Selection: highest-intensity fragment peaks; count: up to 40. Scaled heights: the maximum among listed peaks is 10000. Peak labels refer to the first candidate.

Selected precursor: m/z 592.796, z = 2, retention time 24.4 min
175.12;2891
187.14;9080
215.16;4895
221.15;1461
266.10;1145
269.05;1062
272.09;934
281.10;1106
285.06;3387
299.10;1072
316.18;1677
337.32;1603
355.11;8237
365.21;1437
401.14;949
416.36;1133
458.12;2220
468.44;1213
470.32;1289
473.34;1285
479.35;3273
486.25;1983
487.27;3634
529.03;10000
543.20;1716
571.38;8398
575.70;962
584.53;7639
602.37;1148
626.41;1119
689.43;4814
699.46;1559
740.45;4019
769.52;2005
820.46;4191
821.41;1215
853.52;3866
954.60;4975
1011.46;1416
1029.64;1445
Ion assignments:
y1: 175.12
y4: 473.34
y5: 602.37
y6: 689.43
y7: 820.46
y8++: 479.35
y10++: 543.20
b4: 365.21
y2-NH3: 272.09
y9-NH3: 1011.46
a4: 337.32
y7 isotope: 821.41
Suggested sequence: VGAHMSEALNR 99%
Mods: none
Molecular formula: C48H81N17O16S
Calculated mass: 1183.5768 Da
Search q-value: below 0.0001
Order not fixed by the main ion series: G2-A3, A8-N10

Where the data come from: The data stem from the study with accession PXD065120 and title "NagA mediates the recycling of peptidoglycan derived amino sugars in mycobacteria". The sample is from Mycolicibacterium smegmatis. Experimental condition: material: whole cells; medium: Middlebrook 7H9; time: mid-exponential phase (OD600 0.8); genotype: wild type. Peptides were generated by digestion with trypsin. Instrument | Orbitrap Fusion. Expect fragment mass errors of up to 0.5 m/z.